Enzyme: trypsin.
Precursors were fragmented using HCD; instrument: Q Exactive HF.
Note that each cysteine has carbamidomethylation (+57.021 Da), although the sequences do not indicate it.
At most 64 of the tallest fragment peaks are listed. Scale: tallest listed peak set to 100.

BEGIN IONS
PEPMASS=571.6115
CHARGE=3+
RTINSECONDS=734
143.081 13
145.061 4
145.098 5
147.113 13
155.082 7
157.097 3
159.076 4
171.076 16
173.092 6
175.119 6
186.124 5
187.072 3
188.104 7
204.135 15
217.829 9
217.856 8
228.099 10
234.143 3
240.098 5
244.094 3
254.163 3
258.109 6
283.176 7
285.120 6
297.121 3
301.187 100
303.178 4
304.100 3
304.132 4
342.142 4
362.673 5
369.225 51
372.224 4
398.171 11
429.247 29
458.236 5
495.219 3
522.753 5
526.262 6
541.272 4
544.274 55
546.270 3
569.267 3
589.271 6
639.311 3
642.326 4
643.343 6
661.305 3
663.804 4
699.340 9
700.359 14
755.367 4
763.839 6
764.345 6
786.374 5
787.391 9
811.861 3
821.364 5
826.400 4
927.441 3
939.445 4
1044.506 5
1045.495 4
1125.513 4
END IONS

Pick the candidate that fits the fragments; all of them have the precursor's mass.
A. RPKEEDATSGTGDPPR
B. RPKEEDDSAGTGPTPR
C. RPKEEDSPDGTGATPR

Answer: A
Matched b and y ions per candidate: 10 for A, 3 for B and 4 for C.

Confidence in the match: firm, 99%
Annotated peaks: 175.119 = y1+; 254.163 = b2+; 369.225 = y3+; 541.272 = y5+; 642.326 = y6+; 663.804 = b13-H2O++; 699.340 = y7+; 755.367 = b6+; 786.374 = y8+; 826.400 = b7+; 927.441 = b8+